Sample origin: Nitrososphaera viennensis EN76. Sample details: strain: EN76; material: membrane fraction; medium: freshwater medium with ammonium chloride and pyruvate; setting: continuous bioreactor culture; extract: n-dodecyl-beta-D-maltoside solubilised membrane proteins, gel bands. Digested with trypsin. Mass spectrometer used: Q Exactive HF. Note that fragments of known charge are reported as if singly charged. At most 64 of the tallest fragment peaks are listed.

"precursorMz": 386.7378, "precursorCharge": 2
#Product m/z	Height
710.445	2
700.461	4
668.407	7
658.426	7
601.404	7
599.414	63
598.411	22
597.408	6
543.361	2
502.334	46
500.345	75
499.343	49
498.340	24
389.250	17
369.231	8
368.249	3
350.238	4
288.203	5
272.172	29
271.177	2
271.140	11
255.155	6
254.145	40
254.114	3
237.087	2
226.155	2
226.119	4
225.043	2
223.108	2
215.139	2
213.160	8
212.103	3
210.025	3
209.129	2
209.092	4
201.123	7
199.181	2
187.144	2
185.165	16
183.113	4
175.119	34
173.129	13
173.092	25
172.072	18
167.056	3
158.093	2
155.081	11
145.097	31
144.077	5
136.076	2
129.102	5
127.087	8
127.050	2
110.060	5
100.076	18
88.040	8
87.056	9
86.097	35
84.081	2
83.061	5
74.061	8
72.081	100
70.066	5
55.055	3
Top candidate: NGVLTIR - firm, 99%
Modifications: none; Elemental formula: C33H61N11O10; Explained intensity: 36%; Bonds covered: 6 of 6; Protein match: HSP20-like chaperone (NVIE_017290, A0A060HLA3); Protein positions: 124-130; Organism: Nitrososphaera viennensis; Precursor neutral mass: 771.461 Da; Order taken from the database: none
Labelled peaks:
imm(V) 72.081
imm(T) 74.061
imm(L/I) 86.097
a1 87.056
a2 144.077
y1-NH3 158.093
b2 172.072
y1 175.119
b3-NH3 254.114
b3 271.140
y2-NH3 271.177
y2 288.203
y3 389.250
y4 502.334
y5 601.404
y6 658.426